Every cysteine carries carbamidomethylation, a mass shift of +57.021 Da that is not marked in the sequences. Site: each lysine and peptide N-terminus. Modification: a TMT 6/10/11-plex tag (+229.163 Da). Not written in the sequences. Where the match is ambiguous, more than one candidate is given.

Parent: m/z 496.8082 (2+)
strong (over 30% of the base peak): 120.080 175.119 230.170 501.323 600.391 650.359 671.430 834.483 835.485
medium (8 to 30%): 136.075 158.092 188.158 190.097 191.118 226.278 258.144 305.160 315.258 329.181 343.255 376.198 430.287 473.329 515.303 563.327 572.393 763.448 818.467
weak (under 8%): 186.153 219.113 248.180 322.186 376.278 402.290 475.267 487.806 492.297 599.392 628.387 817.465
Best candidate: ISAVAFR
Match probability: 0.99
Runners-up: n/a
Modifications: only the fixed ones | Formula: C43[13C]4H78N11[15N]O11 | Calculated monoisotopic mass: 991.6018 Da | Precursor error: +0.1 ppm | Intensity explained: 74% | Organism: Homo sapiens | Precursor neutral mass: 991.602 Da | Residues whose order the peaks leave open: none
What each peak is: 175.119 -> y1; 322.186 -> y2; 492.297 -> y4; 563.327 -> y5; 650.359 -> y6; 343.255 -> b1; 430.287 -> b2; 501.323 -> b3; 600.391 -> b4; 671.430 -> b5; 158.092 -> y1-NH3; 305.160 -> y2-NH3; 376.198 -> y3-NH3; 475.267 -> y4-NH3; 315.258 -> a1; 402.290 -> a2; 473.329 -> a3; 572.393 -> a4; 487.806 -> precursor-H2O++; 191.118 -> int. AF-CO; 219.113 -> int. AF; 258.144 -> int. SAV; 329.181 -> int. SAVA; 120.080 -> imm. F; 230.170 -> whole tag

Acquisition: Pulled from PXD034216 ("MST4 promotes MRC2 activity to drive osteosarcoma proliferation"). The material is from Homo sapiens. Proteolytic enzyme: trypsin. Instrument = Orbitrap Fusion; fragmentation = HCD.